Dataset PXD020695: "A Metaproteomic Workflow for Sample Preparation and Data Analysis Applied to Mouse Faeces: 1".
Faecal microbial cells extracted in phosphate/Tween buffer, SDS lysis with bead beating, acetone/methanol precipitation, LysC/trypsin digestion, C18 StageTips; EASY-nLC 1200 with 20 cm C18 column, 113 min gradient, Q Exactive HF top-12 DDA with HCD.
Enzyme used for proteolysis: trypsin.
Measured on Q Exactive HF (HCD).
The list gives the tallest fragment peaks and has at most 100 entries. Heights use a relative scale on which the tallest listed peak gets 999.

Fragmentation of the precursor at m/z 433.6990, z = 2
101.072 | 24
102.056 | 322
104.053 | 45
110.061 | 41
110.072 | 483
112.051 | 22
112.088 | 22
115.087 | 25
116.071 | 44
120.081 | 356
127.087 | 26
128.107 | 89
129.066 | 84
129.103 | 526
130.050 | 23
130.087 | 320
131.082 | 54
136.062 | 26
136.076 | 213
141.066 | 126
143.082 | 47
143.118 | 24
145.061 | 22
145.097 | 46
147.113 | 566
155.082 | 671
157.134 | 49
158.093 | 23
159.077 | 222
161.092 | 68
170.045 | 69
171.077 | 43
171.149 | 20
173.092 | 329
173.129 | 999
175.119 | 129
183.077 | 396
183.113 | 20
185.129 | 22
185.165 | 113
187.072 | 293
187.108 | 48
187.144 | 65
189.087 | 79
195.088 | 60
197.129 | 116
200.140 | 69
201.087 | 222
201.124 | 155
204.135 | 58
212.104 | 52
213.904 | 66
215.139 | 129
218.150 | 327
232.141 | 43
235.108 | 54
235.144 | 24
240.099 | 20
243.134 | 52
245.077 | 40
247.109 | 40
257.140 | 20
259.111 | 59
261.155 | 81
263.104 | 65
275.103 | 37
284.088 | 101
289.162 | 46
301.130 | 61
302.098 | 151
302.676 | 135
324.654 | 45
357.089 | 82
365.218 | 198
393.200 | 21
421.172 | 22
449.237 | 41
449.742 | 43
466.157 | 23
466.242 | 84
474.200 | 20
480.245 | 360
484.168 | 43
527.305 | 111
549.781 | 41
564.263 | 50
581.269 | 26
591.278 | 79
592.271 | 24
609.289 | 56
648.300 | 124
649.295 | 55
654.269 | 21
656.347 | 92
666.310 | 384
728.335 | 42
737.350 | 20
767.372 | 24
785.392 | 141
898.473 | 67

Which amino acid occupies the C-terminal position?
It is lysine (K).

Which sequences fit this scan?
{"EAGEDFAK": "very high"}

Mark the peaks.
a1 at 102.056; Imm-F at 120.081; y1-H2O at 129.103; y1-NH3 at 130.087; y1 at 147.113; a2 at 173.092; b2-H2O at 183.077; y2-H2O at 200.140; b2 at 201.087; y2-NH3 at 201.124; y2 at 218.150; b3-H2O at 240.099; internal GED-H2O at 284.088; internal GED at 302.098; y6-H2O²⁺ at 324.654; y3 at 365.218; y4 at 480.245; b5-H2O at 484.168; y5-H2O at 591.278; y5 at 609.289; y6-H2O at 648.300; y6 at 666.310; y7 at 737.350

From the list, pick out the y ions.
y1, y2, y3, y4, y5, y6 and y7.

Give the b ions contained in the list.
b2.

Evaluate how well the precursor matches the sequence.
Calculated m/z: 433.6982; error: +1.9 ppm.

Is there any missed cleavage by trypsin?
It has none.